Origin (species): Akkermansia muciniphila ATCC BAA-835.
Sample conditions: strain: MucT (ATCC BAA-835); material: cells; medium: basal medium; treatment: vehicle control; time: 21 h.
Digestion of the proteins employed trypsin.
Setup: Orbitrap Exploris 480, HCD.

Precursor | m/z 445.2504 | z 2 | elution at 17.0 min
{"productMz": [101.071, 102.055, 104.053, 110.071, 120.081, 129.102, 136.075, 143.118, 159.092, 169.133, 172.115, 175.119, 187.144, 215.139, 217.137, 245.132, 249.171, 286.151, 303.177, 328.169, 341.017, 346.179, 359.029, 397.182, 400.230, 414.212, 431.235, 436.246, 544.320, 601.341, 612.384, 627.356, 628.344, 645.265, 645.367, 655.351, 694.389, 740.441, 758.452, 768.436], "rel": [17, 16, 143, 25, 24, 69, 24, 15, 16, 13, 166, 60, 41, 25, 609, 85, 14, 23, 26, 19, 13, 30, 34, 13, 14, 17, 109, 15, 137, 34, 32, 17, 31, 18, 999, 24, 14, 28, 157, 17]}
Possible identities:
1) MITLQQR: confident
PTMs: none
Calculated mass: 888.4851 Da
Intensity explained: 81%
Protein match: Anthranilate synthase (Amuc_1531, B2ULG5)
Residues: 1-7
Protein's organism: Akkermansia muciniphila
Order not shown by the fragments: none
Peaks accounted for:
101.071 → imm(Q)
104.053 → imm(M)
175.119 → y1
187.144 → internal IT-CO
215.139 → internal IT
217.137 → a2
245.132 → b2
286.151 → y2-NH3
303.177 → y2
328.169 → b3-H2O
346.179 → b3
414.212 → y3-NH3
431.235 → y3
436.246 → precursor-H2O(2+)
544.320 → y4
627.356 → y5-H2O
628.344 → y5-NH3
645.367 → y5
740.441 → y6-H2O
758.452 → y6